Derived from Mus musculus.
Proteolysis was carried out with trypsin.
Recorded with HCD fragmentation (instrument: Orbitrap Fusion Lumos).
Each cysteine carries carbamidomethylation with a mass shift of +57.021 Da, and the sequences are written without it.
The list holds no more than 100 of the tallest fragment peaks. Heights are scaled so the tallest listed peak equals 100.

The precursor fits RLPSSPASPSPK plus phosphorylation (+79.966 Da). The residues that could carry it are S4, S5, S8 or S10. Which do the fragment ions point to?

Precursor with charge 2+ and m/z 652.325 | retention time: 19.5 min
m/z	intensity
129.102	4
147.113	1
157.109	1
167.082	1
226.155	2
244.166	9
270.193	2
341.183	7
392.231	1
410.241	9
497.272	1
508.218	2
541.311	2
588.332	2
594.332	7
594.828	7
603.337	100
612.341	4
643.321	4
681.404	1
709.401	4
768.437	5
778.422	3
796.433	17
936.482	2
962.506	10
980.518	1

Ion evidence (y4 at 508.218 and b8 at 796.433) fits S10, not S8. Placement on S10 fits b5 at 541.311, b7 at 709.401 and b8 at 796.433; placement on S5 does not. Localization to S10 is in line with b5 at 541.311, b7 at 709.401 and b8 at 796.433; localization to S4 is not. The peptide is RLPSSPASPS[Phospho]PK; the site is S10.

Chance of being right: 99%
Marked peaks:
147.113	y1
244.166	y2
508.218	y4
270.193	b2
541.311	b5
709.401	b7
796.433	b8
129.102	y1-H2O
226.155	y2-H2O
410.241	y4-H3PO4
497.272	y5-H3PO4
936.482	y10-H3PO4
778.422	b8-H2O
962.506	b10-H3PO4
681.404	a7
768.437	a8
603.337	precursor-H3PO4 2+
643.321	precursor-H2O 2+